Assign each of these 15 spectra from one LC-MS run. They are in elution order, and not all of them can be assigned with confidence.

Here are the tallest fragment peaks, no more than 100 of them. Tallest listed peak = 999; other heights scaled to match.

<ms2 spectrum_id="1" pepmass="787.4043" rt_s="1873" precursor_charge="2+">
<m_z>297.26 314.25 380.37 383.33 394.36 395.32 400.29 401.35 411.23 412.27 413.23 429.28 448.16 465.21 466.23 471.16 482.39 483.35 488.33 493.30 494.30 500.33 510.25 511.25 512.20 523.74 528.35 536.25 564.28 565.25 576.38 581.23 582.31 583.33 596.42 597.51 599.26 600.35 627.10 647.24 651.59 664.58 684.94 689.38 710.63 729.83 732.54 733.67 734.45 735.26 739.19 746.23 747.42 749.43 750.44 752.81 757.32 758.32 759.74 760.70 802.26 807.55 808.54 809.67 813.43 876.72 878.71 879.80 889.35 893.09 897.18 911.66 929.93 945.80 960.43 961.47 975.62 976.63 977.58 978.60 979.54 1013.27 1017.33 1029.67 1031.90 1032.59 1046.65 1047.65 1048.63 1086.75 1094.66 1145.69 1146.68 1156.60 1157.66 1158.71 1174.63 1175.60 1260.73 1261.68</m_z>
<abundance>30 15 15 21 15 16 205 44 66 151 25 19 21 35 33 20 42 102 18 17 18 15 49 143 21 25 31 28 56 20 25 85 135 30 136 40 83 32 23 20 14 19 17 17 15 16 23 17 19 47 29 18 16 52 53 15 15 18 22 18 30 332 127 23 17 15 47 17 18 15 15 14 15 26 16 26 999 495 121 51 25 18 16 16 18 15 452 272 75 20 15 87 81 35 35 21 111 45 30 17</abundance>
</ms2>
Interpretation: QGQDVAPAPNPVPQR
Certainty: confident
Precursor mass error: -4.3 ppm; Cleavages seen: 7 of 14; Protein match: Microtubule-associated protein RP/EB family member 3 (MAPRE3, A0A8V0Y1T3)
Labelled peaks:
400.29,y3
596.42,y5
807.55,y7
975.62,y9
1046.65,y10
1145.69,y11
1260.73,y12
528.35,b5
599.26,b6
1174.63,b12
383.33,y3-NH3
482.39,y4-NH3
297.26,b3-NH3
411.23,b4-H2O
412.27,b4-NH3
510.25,b5-H2O
511.25,b5-NH3
581.23,b6-H2O
582.31,b6-NH3
749.43,b8-H2O
750.44,b8-NH3
961.47,b10-NH3
1156.60,b12-H2O
1157.66,b12-NH3
413.23,b4-NH3 isotope
512.20,b5-NH3 isotope
583.33,b6-NH3 isotope
597.51,y5 isotope
600.35,b6 isotope
808.54,y7 isotope
976.63,y9 isotope
1047.65,y10 isotope
1158.71,b12-NH3 isotope
1175.60,b12 isotope
1261.68,y12 isotope

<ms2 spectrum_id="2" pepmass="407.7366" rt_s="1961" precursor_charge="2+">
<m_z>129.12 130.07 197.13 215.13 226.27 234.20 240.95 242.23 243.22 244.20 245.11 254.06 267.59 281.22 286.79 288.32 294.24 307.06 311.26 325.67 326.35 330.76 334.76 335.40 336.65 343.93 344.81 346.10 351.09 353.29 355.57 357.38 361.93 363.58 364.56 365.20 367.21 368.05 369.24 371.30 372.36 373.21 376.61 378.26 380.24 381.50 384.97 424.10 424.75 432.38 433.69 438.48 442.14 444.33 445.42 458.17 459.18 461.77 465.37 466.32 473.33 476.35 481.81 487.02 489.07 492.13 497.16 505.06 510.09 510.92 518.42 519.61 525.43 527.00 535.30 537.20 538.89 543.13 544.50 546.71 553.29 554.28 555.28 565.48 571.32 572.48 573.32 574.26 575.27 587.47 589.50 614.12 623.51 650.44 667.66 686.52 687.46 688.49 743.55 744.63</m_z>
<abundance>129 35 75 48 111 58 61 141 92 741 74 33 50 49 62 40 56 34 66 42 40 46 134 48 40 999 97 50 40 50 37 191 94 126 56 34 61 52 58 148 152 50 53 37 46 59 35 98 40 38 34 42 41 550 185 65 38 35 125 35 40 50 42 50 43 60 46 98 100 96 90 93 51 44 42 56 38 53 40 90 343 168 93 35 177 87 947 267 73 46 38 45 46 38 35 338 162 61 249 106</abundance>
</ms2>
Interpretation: AGLESIPK
Certainty: confident
Precursor mass error: -1.2 ppm; Cleavages seen: 6 of 7; Protein match: Dynein axonemal heavy chain 1 (DNAH1, A0A8V1A4F4)
Labelled peaks:
244.20,y2
357.38,y3
444.33,y4
573.32,y5
686.52,y6
343.93,y6^2
743.55,y7
372.36,y7^2
129.12,b2
242.23,b3
371.30,b4
571.32,b6
226.27,y2-H2O
353.29,b4-H2O
553.29,b6-H2O
650.44,b7-H2O
445.42,y4 isotope
554.28,b6-H2O isotope
572.48,b6 isotope
574.26,y5 isotope
687.46,y6 isotope
744.63,y7 isotope

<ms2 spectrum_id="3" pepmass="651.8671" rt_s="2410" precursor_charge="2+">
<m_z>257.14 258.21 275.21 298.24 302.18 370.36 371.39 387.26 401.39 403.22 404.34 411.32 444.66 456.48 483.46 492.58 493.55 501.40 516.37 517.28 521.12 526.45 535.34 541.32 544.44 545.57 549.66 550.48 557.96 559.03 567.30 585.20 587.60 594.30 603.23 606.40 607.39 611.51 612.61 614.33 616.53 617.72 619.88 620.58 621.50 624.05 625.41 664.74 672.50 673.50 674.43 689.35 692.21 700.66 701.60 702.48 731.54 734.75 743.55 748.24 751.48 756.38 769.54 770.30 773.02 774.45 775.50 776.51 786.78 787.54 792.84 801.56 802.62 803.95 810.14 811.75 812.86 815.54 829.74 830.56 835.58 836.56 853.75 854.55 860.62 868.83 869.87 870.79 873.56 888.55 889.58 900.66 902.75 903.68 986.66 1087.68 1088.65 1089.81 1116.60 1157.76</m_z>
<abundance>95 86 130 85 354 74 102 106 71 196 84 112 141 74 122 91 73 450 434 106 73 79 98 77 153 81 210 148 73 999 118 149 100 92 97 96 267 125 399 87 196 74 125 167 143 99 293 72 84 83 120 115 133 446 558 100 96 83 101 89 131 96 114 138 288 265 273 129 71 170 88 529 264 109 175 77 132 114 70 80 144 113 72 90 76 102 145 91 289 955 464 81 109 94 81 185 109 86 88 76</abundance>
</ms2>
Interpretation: ADDLSTAILKQK
Certainty: confident
Precursor mass error: +0.4 ppm; Cleavages seen: 10 of 11
Labelled peaks:
275.21,y2
403.22,y3
516.37,y4
700.66,y6
801.56,y7
401.39,y7^2
888.55,y8
501.40,y9^2
1116.60,y10
559.03,y10^2
616.53,y11^2
302.18,b3
603.23,b6
674.43,b7
387.26,a4
517.28,y4 isotope
802.62,y7 isotope
889.58,y8 isotope

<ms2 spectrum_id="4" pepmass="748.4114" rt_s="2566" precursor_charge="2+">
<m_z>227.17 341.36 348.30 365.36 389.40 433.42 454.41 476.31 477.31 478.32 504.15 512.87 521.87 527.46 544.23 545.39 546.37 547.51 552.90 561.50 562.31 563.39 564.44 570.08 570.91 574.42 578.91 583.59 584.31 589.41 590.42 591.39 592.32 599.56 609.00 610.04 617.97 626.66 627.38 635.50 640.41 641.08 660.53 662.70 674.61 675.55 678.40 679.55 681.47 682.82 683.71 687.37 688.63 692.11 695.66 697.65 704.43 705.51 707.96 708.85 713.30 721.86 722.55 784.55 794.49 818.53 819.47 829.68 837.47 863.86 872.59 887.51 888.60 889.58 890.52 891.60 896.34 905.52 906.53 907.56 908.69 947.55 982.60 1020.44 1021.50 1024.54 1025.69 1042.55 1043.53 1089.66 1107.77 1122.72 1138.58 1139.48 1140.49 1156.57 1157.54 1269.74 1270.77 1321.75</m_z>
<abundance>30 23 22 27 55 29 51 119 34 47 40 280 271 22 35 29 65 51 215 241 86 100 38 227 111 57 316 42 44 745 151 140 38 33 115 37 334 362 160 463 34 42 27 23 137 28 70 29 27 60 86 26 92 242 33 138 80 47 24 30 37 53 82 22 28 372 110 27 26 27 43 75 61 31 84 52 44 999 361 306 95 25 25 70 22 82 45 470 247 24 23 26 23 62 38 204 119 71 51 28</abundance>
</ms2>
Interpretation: LLLNHSNDLSTIR
Certainty: confident
Precursor mass error: -4.8 ppm; Cleavages seen: 11 of 12; Protein match: Sperm acrosome associated 9 (SPACA9, A0A8V1AHR8)
Labelled peaks:
389.40,y3
476.31,y4
589.41,y5
704.43,y6
818.53,y7
905.52,y8
1042.55,y9
521.87,y9^2
1156.57,y10
578.91,y10^2
1269.74,y11
635.50,y11^2
692.11,y12^2
227.17,b2
454.41,b4
591.39,b5
678.40,b6
1321.75,b12
687.37,y6-NH3
887.51,y8-H2O
1024.54,y9-H2O
512.87,y9-H2O^2
1138.58,y10-H2O
574.42,b5-NH3
890.52,b8-NH3
1089.66,b10-H2O
563.39,a5
477.31,y4 isotope
590.42,y5 isotope
592.32,b5 isotope
679.55,b6 isotope
705.51,y6 isotope
819.47,y7 isotope
891.60,b8-NH3 isotope
906.53,y8 isotope
1025.69,y9-H2O isotope
1043.53,y9 isotope
1157.54,y10 isotope
1270.77,y11 isotope

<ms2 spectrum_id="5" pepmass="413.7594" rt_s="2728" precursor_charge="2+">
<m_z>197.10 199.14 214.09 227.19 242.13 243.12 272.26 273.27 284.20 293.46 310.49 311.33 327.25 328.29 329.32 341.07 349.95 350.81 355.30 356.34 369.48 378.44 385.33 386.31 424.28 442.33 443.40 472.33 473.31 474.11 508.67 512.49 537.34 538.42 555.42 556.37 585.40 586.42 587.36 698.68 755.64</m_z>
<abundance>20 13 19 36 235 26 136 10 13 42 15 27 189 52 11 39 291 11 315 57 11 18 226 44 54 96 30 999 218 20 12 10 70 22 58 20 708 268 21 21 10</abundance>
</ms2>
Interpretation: AGIISIPR
Certainty: confident
Precursor mass error: -3.6 ppm; Cleavages seen: 5 of 7; Protein match: Leucine rich repeat containing 71 (LRRC71, A0A8V1AFY7)
Labelled peaks:
272.26,y2
385.33,y3
472.33,y4
585.40,y5
293.46,y5^2
349.95,y6^2
242.13,b3
355.30,b4
442.33,b5
555.42,b6
424.28,b5-H2O
537.34,b6-H2O
327.25,a4
356.34,b4 isotope
386.31,y3 isotope
443.40,b5 isotope
473.31,y4 isotope
556.37,b6 isotope
586.42,y5 isotope

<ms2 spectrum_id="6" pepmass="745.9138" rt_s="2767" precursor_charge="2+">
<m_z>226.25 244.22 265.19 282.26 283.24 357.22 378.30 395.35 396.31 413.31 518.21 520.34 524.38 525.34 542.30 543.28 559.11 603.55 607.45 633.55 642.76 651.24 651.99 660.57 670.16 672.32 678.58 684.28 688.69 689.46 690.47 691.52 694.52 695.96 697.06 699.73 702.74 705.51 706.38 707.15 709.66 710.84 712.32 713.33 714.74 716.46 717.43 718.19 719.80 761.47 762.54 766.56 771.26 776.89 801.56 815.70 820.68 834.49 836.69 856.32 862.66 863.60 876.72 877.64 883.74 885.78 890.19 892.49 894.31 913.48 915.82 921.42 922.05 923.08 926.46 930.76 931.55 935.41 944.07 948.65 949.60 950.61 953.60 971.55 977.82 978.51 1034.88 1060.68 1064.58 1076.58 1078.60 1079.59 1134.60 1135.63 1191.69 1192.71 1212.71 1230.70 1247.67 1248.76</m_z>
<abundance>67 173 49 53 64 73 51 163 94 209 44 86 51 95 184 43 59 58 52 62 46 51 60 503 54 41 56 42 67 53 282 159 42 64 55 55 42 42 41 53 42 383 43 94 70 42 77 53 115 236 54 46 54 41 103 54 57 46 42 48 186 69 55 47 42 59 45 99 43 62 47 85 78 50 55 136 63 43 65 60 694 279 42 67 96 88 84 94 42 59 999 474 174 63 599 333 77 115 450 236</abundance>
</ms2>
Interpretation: GNKLESTAGLYLPK
Certainty: confident
Precursor mass error: -0.7 ppm; Cleavages seen: 11 of 13; Protein match: Leucine-rich repeat-containing protein 23 (LRRC23, A0A8V0ZSZ9)
Labelled peaks:
244.22,y2
357.22,y3
520.34,y4
633.55,y5
690.47,y6
761.47,y7
862.66,y8
949.60,y9
1078.60,y10
1191.69,y11
660.57,y12^2
413.31,b4
542.30,b5
801.56,b8
971.55,b10
1134.60,b11
1247.67,b12
226.25,y2-H2O
1060.68,y10-H2O
282.26,b3-H2O
283.24,b3-NH3
395.35,b4-H2O
524.38,b5-H2O
525.34,b5-NH3
712.32,b7-H2O
713.33,b7-NH3
953.60,b10-H2O
1230.70,b12-NH3
543.28,b5 isotope
691.52,y6 isotope
762.54,y7 isotope
863.60,y8 isotope
950.61,y9 isotope
1079.59,y10 isotope
1135.63,b11 isotope
1192.71,y11 isotope
1248.76,b12 isotope

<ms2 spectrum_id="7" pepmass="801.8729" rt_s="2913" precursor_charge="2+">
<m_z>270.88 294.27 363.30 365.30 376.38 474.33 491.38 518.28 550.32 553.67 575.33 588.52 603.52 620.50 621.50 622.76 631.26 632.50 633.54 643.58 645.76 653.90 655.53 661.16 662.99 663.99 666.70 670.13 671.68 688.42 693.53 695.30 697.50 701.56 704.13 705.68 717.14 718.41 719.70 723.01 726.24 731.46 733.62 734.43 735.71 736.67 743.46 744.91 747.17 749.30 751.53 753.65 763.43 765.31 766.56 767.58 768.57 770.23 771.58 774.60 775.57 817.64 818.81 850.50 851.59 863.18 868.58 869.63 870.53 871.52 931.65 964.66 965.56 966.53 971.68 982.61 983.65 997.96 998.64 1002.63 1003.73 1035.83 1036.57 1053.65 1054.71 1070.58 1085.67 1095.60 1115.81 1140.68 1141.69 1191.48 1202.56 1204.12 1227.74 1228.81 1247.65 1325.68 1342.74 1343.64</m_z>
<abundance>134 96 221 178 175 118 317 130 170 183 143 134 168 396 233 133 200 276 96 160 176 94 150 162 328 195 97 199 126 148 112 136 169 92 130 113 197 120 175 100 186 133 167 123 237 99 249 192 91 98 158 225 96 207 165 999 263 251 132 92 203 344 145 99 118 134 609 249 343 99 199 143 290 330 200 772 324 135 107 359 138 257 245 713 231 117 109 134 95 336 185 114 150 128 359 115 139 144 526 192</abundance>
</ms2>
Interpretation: FLDSSANTFEQSTR
Certainty: confident
Precursor mass error: -0.6 ppm; Cleavages seen: 10 of 13; Protein match: Transmembrane protein 67 (TMEM67, A0A8V0YL98)
Labelled peaks:
363.30,y3
491.38,y4
620.50,y5
767.58,y6
868.58,y7
982.61,y8
1053.65,y9
1140.68,y10
1227.74,y11
1342.74,y12
376.38,b3
550.32,b5
851.59,y7-NH3
1325.68,y12-NH3
718.41,b7-NH3
1095.60,b10-NH3
603.52,b6-H2O or y5-NH3
965.56,b9-H2O or y8-NH3
768.57,y6 isotope
869.63,y7 isotope
1054.71,y9 isotope
1141.69,y10 isotope
1228.81,y11 isotope
1343.64,y12 isotope

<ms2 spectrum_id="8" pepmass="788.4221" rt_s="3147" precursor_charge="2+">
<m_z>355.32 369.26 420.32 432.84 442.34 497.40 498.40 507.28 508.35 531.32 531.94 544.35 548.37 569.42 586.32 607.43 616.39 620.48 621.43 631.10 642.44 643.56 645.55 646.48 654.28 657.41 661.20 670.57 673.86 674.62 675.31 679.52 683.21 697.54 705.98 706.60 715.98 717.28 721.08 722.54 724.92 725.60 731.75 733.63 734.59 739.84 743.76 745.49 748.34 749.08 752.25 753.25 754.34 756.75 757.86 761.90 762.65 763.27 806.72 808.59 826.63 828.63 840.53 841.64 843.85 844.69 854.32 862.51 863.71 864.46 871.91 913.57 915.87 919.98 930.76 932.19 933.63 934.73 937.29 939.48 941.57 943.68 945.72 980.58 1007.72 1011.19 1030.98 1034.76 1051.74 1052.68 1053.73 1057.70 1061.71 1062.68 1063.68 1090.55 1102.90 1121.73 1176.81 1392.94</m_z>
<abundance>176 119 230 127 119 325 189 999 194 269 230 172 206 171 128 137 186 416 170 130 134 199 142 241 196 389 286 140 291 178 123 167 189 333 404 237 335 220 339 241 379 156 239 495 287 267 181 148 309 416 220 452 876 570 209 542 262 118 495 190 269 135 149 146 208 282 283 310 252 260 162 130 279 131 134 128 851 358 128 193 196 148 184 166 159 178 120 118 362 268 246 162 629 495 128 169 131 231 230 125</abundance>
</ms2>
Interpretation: QTGLDKAELISWSK
Certainty: confident
Precursor mass error: -0.5 ppm; Cleavages seen: 9 of 13; Protein match: hexokinase (HK3, A0A8V0Y5M6)
Labelled peaks:
420.32,y3
507.28,y4
620.48,y5
733.63,y6
862.51,y7
933.63,y8
1061.71,y9
1176.81,y10
645.55,y11^2
643.56,b6
497.40,b5-H2O
508.35,y4 isotope
621.43,y5 isotope
734.59,y6 isotope
934.73,y8 isotope
1062.68,y9 isotope

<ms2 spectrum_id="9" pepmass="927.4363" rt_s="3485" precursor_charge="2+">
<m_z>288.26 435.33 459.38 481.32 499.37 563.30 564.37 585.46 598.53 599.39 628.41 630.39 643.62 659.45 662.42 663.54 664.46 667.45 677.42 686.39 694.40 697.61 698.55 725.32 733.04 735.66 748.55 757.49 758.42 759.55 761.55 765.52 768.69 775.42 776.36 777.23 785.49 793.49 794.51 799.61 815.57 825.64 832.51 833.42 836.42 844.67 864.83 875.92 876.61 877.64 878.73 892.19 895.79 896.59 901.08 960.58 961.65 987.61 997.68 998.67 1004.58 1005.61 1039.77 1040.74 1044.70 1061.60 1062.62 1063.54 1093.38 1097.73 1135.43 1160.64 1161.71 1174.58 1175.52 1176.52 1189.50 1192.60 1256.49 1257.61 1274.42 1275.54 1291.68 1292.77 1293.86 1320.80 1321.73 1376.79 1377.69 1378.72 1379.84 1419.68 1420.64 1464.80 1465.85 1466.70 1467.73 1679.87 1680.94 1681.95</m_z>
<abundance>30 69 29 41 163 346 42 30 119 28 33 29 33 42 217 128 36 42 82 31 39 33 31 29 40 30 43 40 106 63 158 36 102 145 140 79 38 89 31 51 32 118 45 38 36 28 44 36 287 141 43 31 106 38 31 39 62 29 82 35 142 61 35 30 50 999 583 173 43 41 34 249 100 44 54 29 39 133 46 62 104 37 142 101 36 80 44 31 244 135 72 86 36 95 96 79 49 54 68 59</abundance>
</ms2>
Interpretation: SIDVSC[Carbamidomethyl]NDSDLVNFIR
Certainty: fairly confident
Precursor mass error: -2.4 ppm; Cleavages seen: 6 of 15
Labelled peaks:
435.33,y3
761.55,y6
876.61,y7
1192.60,y10
662.42,b6
776.36,b7
1093.38,b10
1419.68,b13
1679.87,b15
630.39,y5-H2O
1061.60,y9-NH3
1174.58,y10-H2O
758.42,b7-H2O
1189.50,b11-NH3
759.55,b7-H2O isotope
777.23,b7 isotope
877.64,y7 isotope
1062.62,y9-NH3 isotope
1420.64,b13 isotope
1680.94,b15 isotope

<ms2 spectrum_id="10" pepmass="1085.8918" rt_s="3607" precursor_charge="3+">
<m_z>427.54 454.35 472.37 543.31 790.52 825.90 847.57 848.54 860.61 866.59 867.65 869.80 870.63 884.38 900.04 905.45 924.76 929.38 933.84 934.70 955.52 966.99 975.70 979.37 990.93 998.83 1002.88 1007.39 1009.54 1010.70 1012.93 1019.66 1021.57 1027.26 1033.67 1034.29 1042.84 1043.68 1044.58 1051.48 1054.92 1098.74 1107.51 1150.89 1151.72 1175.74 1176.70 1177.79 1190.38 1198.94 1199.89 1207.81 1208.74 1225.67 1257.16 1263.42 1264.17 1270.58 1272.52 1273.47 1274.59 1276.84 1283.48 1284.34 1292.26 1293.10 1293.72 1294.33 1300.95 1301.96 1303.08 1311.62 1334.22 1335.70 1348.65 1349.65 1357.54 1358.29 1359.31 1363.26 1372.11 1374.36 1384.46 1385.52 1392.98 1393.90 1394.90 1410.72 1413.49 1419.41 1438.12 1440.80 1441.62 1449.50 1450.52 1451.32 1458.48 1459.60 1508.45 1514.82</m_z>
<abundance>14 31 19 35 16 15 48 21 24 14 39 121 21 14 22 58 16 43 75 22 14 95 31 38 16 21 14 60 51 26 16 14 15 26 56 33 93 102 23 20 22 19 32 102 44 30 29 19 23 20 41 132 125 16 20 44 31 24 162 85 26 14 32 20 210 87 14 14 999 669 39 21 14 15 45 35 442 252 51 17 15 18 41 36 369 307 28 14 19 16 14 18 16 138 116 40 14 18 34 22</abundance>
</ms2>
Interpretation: ASAELALGENSEAFKSGRYVTVQGISGTGSLR
Certainty: confident
Precursor mass error: +0.1 ppm; Cleavages seen: 13 of 31; Protein match: Aspartate aminotransferase, mitochondrial (GOT2, P00508)
Labelled peaks:
847.57,y9
975.70,y10
1175.74,y12
869.80,y17^2
1042.84,y20^2
1150.89,y22^2
1207.81,y23^2
1272.52,y24^2
1300.95,y25^2
1357.54,y26^2
1392.98,y27^2
1449.50,y28^2
966.99,y28^3
543.31,b6
1043.68,b11
848.54,y9 isotope
1044.58,b11 isotope

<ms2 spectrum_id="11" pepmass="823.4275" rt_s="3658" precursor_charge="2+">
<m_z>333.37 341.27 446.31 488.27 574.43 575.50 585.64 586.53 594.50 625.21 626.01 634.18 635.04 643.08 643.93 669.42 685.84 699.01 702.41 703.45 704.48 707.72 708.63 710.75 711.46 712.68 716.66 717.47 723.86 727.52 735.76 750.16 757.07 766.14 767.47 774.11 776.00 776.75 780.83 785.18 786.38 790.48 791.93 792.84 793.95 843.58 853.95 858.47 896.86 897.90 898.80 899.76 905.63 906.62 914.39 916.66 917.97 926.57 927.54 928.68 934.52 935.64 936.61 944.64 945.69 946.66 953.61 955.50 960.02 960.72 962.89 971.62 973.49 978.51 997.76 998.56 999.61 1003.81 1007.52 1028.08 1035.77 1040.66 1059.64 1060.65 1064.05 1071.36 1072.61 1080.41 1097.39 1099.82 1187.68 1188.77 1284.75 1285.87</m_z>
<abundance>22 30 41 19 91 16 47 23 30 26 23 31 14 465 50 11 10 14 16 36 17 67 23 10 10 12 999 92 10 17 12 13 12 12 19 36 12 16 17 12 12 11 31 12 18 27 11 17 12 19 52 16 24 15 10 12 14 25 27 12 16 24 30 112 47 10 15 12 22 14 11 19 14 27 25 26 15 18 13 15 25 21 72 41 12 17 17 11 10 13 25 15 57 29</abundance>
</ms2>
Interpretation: VDFPQDQLEKLTGR
Certainty: confident
Precursor mass error: -4.1 ppm; Cleavages seen: 10 of 13; Protein match: Malate dehydrogenase (MDH2, E1BVT3)
Labelled peaks:
333.37,y3
446.31,y4
574.43,y5
703.45,y6
944.64,y8
1059.64,y9
1187.68,y10
594.50,y10^2
1284.75,y11
643.08,y11^2
716.66,y12^2
774.11,y13^2
927.54,y8-NH3
575.50,y5 isotope
704.48,y6 isotope
928.68,y8-NH3 isotope
945.69,y8 isotope
1060.65,y9 isotope
1188.77,y10 isotope
1285.87,y11 isotope

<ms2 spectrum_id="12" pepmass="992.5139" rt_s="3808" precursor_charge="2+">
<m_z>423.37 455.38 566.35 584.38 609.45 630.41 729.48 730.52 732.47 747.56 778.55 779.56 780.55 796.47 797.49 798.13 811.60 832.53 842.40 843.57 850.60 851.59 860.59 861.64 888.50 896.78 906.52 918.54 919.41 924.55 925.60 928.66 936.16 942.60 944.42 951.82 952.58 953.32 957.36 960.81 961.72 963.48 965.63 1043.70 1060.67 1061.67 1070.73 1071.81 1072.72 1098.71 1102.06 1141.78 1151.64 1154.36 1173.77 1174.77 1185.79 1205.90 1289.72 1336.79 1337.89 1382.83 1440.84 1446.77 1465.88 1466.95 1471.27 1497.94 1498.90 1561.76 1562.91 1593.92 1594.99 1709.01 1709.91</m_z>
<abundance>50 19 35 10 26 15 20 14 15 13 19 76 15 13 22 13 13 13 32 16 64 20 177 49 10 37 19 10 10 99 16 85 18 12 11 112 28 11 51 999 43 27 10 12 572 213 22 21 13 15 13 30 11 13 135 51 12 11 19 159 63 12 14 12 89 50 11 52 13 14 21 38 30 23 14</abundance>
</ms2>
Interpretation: KM[Oxidation]DKEYLPIAGLADFTR
Certainty: confident
Precursor mass error: -0.2 ppm; Cleavages seen: 11 of 16; Protein match: Aspartate aminotransferase, mitochondrial (GOT2, P00508)
Labelled peaks:
423.37,y3
609.45,y5
779.56,y7
850.60,y8
963.48,y9
1060.67,y10
1173.77,y11
1336.79,y12
1465.88,y13
1593.92,y14
797.49,y14^2
928.66,y16^2
924.55,b7
780.55,y7 isotope
851.59,y8 isotope
925.60,b7 isotope
1061.67,y10 isotope
1174.77,y11 isotope
1337.89,y12 isotope
1466.95,y13 isotope
1594.99,y14 isotope

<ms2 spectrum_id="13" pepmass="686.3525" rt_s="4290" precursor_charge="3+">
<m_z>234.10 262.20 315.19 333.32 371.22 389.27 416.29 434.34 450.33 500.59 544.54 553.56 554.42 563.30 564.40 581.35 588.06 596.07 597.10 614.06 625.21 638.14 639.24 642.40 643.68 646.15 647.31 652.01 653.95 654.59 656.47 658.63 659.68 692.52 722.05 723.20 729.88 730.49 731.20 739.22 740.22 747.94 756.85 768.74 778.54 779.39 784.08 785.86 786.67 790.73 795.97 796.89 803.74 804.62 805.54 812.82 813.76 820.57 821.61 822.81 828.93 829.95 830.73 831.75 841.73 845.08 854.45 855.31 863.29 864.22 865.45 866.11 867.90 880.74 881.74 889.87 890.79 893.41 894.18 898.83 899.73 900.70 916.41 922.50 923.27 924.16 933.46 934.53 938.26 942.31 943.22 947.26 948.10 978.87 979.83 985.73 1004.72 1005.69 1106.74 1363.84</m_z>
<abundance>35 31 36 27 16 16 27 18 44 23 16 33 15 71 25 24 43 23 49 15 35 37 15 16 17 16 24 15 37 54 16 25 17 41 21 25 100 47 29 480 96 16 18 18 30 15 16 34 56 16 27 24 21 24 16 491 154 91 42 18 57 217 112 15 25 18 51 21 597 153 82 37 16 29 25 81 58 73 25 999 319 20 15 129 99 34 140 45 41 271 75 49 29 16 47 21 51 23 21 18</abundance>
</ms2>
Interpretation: APAEPNGAGVSIEAFTQELR
Certainty: leaning
Labelled peaks:
1106.74,y9
739.22,y14^2
942.31,b19^2
563.30,b6-NH3
564.40,b6-NH3 isotope

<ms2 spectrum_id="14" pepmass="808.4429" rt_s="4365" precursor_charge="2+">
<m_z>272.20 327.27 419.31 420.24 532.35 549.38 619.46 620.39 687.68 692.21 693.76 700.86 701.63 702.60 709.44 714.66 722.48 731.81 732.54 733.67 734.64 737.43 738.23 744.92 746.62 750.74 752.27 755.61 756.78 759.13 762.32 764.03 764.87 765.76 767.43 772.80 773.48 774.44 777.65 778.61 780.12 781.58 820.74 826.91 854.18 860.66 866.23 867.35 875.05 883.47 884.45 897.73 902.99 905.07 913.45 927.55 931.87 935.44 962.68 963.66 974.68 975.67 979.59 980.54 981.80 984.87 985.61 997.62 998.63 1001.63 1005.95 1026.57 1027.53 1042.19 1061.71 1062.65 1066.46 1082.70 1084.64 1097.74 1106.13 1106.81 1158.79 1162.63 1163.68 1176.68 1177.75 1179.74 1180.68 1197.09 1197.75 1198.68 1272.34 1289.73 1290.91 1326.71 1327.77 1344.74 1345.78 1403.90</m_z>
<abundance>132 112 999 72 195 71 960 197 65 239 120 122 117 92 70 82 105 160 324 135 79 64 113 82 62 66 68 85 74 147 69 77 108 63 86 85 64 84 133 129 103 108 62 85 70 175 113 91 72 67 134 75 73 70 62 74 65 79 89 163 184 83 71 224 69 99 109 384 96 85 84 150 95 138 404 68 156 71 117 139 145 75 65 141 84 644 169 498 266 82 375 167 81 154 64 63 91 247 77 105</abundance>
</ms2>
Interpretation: VLNIDSNQISIFPR
Certainty: confident
Precursor mass error: -1.1 ppm; Cleavages seen: 12 of 13; Protein match: Leucine-rich repeat and death domain-containing protein 1 (CYP51A1, A0A8V0XNM8)
Labelled peaks:
272.20,y2
419.31,y3
532.35,y4
619.46,y5
732.54,y6
860.66,y7
974.68,y8
1061.71,y9
1176.68,y10
1289.73,y11
1403.90,y12
759.13,y13^2
327.27,b3
884.45,b8
997.62,b9
1084.64,b10
1197.75,b11
1344.74,b12
1158.79,y10-H2O
979.59,b9-H2O
980.54,b9-NH3
1179.74,b11-H2O
1326.71,b12-H2O
1327.77,b12-NH3
420.24,y3 isotope
620.39,y5 isotope
733.67,y6 isotope
975.67,y8 isotope
998.63,b9 isotope
1062.65,y9 isotope
1177.75,y10 isotope
1198.68,b11 isotope
1290.91,y11 isotope
1345.78,b12 isotope

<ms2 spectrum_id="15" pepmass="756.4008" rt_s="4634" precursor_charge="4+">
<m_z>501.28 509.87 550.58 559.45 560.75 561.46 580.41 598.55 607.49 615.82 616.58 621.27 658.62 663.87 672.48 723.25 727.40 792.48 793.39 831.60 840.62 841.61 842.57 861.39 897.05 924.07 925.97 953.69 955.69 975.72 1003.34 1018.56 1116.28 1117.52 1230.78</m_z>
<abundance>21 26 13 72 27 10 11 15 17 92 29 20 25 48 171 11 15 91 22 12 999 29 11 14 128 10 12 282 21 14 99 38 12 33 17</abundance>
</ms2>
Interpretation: HIADLAGNPEVILPVPAFNVINGGSHAGNK isolated at M+1
Certainty: fairly confident
Cleavages seen: 6 of 29
Labelled peaks:
621.27,b6
792.48,b8
1018.56,b10
509.87,b10^2
1117.52,b11
559.45,b11^2
615.82,b12^2
672.48,b13^2
793.39,b8 isotope

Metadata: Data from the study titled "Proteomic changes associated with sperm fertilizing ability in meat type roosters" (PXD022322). The sample was taken from Gallus gallus. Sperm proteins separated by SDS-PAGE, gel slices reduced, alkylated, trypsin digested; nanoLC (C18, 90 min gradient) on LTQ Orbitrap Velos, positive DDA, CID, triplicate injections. Sample details: material: spermatozoa. Proteolysis was carried out with trypsin. Acquisition was done on LTQ Orbitrap Velos. Expect fragment mass errors of up to 0.5 m/z.